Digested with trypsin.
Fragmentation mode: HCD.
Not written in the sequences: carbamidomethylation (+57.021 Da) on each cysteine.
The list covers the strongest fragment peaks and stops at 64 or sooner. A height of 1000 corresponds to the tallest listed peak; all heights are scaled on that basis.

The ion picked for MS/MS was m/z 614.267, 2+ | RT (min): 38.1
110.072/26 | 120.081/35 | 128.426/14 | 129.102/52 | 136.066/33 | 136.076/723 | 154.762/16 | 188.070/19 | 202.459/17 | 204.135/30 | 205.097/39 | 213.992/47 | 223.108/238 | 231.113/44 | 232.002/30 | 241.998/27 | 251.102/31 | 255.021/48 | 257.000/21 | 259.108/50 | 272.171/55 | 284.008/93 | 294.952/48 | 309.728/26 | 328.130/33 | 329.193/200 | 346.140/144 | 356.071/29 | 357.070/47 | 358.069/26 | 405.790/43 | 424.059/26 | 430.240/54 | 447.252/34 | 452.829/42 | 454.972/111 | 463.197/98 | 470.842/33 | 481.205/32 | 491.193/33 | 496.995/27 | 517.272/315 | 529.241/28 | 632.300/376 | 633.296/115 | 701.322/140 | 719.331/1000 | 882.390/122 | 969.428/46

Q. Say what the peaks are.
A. 120.081 is immonium F | 136.076 is immonium Y | 223.108 is SY-CO internal | 231.113 is a2 | 251.102 is SY internal | 259.108 is b2 | 272.171 is y2 | 328.130 is b3-H2O | 329.193 is y3 | 346.140 is b3 | 430.240 is y4 | 491.193 is b4-H2O | 517.272 is y5 | 632.300 is y6 | 701.322 is y7-H2O | 719.331 is y7 | 882.390 is y8 | 969.428 is y9

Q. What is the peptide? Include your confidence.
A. [Gln->pyro-Glu]-QFSYSDSTGPR [99%]

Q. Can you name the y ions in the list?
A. y2, y3, y4, y5, y6, y7, y8 and y9.